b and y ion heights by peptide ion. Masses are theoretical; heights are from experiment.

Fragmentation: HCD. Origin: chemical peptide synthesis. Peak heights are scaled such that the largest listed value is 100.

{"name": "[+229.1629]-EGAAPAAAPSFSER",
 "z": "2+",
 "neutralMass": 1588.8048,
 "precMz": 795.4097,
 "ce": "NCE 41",
 "mz": [175.119,304.162,359.213,391.194,416.234,487.271,538.262,558.308,625.294,655.361,722.347,726.398,793.384,797.435,864.421,868.473,935.458,1032.511,1103.548,1174.585,1231.607],
 "y": [68,11,42,9,56,100,9,89,2,8,28,44,13,41,12,28,9,49,13,6,23],
 "annotation": ["y1","y2","b1","y3","b2","b3","y4","b4","y5","b5","y6","b6","y7","b7","y8","b8","y9","y10","y11","y12","y13"]}

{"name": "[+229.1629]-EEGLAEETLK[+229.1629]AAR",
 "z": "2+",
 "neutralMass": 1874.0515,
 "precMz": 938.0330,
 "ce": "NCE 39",
 "mz": [175.119,246.156,317.193,359.213,488.255,545.277,658.361,674.451,694.409,729.398,779.940,787.535,815.459,850.977,858.441,888.583,987.483,1017.625,1146.668,1217.705,1387.811,1516.853],
 "y": [77,9,24,100,79,74,45,18,15,40,33,13,12,12,36,36,24,25,13,20,28,17],
 "annotation": ["y1","y2","y3","b1","b2","b3","b4","y4","y11(2+)","b5","b10(2+)","y5","b11(2+)","b12(2+)","b6","y6","b7","y7","y8","y9","y11","y12"]}

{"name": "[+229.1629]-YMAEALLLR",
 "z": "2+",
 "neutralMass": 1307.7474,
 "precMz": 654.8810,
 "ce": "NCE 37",
 "mz": [175.119,288.203,393.234,401.287,514.371,524.274,585.408,595.311,714.451,724.354,785.488,795.391,908.475,916.528,1021.559,1134.643],
 "y": [85,9,35,6,3,21,38,18,9,56,24,100,88,41,35,12],
 "annotation": ["y1","y2","b1","y3","y4","b2","y5","b3","y6","b4","y7","b5","b6","y8","b7","b8"]}

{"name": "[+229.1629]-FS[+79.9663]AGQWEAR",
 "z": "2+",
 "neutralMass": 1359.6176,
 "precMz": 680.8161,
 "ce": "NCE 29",
 "mz": [175.119,246.156,375.199,377.239,544.237,561.278,615.274,689.337,746.358,800.354,817.395,984.393,986.433,1115.476,1186.513],
 "y": [42,100,8,27,15,11,3,5,16,12,37,2,3,11,4],
 "annotation": ["y1","y2","y3","b1","b2","y4","b3","y5","y6","b5","y7","y8","b6","b7","b8"]}

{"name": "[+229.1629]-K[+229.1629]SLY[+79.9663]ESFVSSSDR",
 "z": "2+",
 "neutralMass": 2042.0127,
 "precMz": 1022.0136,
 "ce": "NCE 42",
 "mz": [175.119,290.146,377.178,464.210,551.242,587.428,623.828,650.310,697.362,787.544,797.379,884.411,1030.574,1159.616,1456.599],
 "y": [100,9,11,17,22,44,12,14,7,10,8,24,4,4,7],
 "annotation": ["y1","y2","y3","y4","y5","b1","b6(2+)","y6","b7(2+)","b3","y7","y8","b4","b5","y12"]}

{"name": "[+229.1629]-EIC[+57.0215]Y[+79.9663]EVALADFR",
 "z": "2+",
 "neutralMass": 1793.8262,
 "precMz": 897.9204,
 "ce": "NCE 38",
 "mz": [175.119,322.187,359.213,437.214,472.297,508.251,621.336,632.328,692.373,791.441,875.357,920.484,1004.400,1103.468,1174.505,1287.589,1473.653],
 "y": [16,100,31,4,13,6,5,11,5,4,5,2,14,8,7,3,3],
 "annotation": ["y1","y2","b1","y3","b2","y4","y5","b3","y6","y7","b4","y8","b5","b6","b7","b8","b10"]}

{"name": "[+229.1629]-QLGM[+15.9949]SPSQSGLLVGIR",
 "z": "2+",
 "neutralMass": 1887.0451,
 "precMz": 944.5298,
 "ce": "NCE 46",
 "mz": [175.119,288.203,345.224,358.229,444.293,471.313,528.334,557.377,675.370,727.482,762.402,814.515,942.573,1029.605,1126.658,1213.690],
 "y": [48,4,12,100,11,24,34,7,4,10,6,6,6,3,21,7],
 "annotation": ["y1","y2","y3","b1","y4","b2","b3","y5","b4","y7","b5","y8","y9","y10","y11","y12"]}

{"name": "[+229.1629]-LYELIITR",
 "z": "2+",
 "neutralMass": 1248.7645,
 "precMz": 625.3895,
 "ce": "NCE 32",
 "mz": [175.119,276.167,343.254,389.251,502.335,506.318,615.419,635.360,744.461,748.444,861.528,907.525,974.612,1075.660],
 "y": [81,9,54,7,8,15,37,52,15,78,100,70,44,30],
 "annotation": ["y1","y2","b1","y3","y4","b2","y5","b3","y6","b4","b5","y7","b6","b7"]}